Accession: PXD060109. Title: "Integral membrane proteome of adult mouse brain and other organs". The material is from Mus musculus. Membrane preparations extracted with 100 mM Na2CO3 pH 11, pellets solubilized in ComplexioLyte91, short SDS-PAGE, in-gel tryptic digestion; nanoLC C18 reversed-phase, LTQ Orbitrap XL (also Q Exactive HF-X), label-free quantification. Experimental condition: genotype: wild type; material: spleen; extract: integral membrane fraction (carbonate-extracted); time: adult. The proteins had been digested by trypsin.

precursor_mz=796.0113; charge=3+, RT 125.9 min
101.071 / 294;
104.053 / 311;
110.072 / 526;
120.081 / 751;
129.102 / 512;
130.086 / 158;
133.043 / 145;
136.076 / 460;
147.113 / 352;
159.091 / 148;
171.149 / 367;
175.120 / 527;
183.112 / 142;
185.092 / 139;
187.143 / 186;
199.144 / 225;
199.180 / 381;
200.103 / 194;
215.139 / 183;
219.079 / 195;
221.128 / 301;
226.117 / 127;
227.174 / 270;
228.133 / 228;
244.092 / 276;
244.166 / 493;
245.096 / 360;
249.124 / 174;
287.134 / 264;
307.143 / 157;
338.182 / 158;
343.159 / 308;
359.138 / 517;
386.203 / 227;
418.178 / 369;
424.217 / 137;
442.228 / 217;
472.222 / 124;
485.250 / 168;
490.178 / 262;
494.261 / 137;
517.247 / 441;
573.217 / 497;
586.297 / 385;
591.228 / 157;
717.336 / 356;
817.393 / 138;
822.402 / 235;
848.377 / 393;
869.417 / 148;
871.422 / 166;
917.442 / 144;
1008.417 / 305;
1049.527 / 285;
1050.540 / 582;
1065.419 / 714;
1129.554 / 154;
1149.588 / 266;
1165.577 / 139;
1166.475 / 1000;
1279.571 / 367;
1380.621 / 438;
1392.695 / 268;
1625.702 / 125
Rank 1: MSAQVPM(ox)NMTITGC(cam)MMTFYR
Chance of being right: 0.75
Alternative assignments: MSAQVPMNM(ox)TITGC(cam)MMTFYR (prob. 0.25)
Too few site-determining ions to place the modification firmly.
From protein: Sideroflexin-1 (Sfxn1, Q99JR1) | Species: Mus musculus
Marked peaks, assuming the first: 1166.475 y_9; 120.081 imm F; 1065.419 y_8; 175.120 y_1; 359.138 int. PM(ox)N; 136.076 imm Y; 517.247 b_5; 1380.621 y_11; 848.377 y_6; 586.297 y_4; 418.178 b_4; 1279.571 y_10; 717.336 y_5; 104.053 imm M; 1008.417 y_7; 101.071 imm Q; 287.134 int. SAQ; 490.178 int. PM(ox)NM; 386.203 int. SAQV; 219.079 b_2; 485.250 y_3; 338.182 y_2; 591.228 int. PM(ox)NMT; 133.043 imm C(cam); 1625.702 y_13; 472.222 int. QVPM(ox)